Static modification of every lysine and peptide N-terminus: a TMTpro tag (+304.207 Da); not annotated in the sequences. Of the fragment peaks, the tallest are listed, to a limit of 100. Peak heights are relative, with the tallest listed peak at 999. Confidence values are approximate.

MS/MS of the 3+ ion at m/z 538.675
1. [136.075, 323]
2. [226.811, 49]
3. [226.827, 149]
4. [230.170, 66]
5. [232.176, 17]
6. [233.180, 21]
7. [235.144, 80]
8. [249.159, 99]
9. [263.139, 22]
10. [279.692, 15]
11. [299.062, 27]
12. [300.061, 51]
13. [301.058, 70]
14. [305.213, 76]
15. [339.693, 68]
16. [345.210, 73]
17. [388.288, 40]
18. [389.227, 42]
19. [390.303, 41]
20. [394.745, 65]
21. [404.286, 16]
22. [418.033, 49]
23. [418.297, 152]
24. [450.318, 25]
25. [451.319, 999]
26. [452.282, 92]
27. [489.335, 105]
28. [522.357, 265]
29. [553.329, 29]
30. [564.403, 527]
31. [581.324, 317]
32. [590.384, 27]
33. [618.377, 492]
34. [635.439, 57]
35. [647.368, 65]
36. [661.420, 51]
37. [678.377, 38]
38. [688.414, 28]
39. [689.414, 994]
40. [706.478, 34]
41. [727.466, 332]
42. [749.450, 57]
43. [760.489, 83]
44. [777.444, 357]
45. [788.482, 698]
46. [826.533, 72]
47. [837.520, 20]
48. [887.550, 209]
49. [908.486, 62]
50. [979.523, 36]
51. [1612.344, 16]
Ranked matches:
1) IAEAVVYLK [99%]
Calculated monoisotopic mass: 1613.0049 Da
Bond coverage: 8 of 8
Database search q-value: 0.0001
Source protein: Crp/Fnr family transcriptional regulator (Bd1300, Q6MNF7)
Location: 134-142
Measured neutral mass: 1613.003 Da
Order not fixed by the main ion series: none
Fragment matches: 451.319 [y1+], 689.414 [b4+], 788.482 [b5+], 564.403 [y2+], 618.377 [b3+], 727.466 [y3+], 136.075 [imm Y], 887.550 [b6+], 418.297 [b1+], 489.335 [b2+], 760.489 [a5+], 235.144 [int VY-CO], 305.213 [cleaved tag], 826.533 [y4+], 661.420 [a4+], 390.303 [a1+], 590.384 [a3+], 263.139 [int VY]
Probable co-eluting peptide: FEPVMALAK, charge 3, m/z 538.66; its peaks: 522.357 [y2+], 581.324 [b2+], 635.439 [y3+], 678.377 [b3+], 706.478 [y4+], 777.444 [b4+], 837.520 [y5+], 908.486 [b5+], 979.523 [b6+]

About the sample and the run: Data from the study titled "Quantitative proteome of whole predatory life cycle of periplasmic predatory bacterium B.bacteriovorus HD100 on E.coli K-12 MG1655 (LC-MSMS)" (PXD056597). Origin (species): Bdellovibrio bacteriovorus HD100. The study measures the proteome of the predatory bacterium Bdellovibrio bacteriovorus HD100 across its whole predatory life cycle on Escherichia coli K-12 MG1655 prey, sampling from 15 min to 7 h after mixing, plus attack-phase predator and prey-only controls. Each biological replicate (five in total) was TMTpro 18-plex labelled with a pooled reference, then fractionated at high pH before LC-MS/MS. The sample: strain: HD100 and K-12 MG1655; material: cell pellet; genotype: wild type; medium: Ca/HEPES buffer. Digestion of the proteins employed trypsin. Which instrument? Orbitrap Fusion Lumos.